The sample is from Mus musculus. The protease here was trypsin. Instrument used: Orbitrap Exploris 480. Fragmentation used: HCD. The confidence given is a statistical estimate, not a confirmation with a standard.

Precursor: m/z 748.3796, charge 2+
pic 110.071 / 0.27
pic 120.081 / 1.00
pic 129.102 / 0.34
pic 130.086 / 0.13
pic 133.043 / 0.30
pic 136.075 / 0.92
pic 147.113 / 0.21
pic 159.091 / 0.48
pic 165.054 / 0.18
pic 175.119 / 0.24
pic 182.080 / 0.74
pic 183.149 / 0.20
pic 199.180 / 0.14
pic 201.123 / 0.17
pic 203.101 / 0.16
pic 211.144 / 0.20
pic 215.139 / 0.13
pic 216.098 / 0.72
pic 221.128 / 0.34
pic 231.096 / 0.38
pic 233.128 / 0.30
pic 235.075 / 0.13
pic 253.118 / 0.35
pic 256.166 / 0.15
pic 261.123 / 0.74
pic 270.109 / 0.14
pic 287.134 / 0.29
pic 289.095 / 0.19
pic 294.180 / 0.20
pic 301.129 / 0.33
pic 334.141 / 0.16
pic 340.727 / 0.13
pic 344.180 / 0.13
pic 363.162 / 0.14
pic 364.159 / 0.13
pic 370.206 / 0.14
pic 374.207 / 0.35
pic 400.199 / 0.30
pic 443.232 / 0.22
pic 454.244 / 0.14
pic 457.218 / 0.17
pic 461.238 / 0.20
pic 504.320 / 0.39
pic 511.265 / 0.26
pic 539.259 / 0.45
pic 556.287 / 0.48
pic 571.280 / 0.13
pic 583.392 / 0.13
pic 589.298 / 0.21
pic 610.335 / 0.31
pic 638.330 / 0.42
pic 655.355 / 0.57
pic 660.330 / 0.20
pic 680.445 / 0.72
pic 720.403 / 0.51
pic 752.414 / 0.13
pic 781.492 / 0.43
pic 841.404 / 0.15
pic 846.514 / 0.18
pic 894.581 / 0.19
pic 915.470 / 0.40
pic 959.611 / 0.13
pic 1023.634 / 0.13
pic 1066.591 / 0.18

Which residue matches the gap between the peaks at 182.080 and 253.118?
The observed gap, 71.038, agrees with the residue mass of alanine (A), 71.037.

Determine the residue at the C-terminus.
Y (tyrosine).

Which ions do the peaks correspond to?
{"182.080": "y_1 +Y", "253.118": "y_2 +A", "841.404": "y_7", "256.166": "b_3 +VGV", "556.287": "b_5 +WN", "655.355": "b_6 +V", "752.414": "b_7 +P", "915.470": "b_8 +Y", "539.259": "b_5-NH3", "638.330": "b_6-NH3", "129.102": "a_2", "287.134": "internal SQA", "374.207": "internal PYI", "400.199": "internal VWN", "457.218": "internal GVWN", "461.238": "internal PYIS", "589.298": "internal PYISQ", "660.330": "internal PYISQA", "136.075": "Imm-Y", "159.091": "Imm-W"}

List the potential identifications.
VGVWNVPYISQAY
How sure: 99%
Competing matches: nothing close

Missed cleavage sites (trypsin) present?
There are none.

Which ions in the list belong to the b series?
b3, b5, b6, b7 and b8.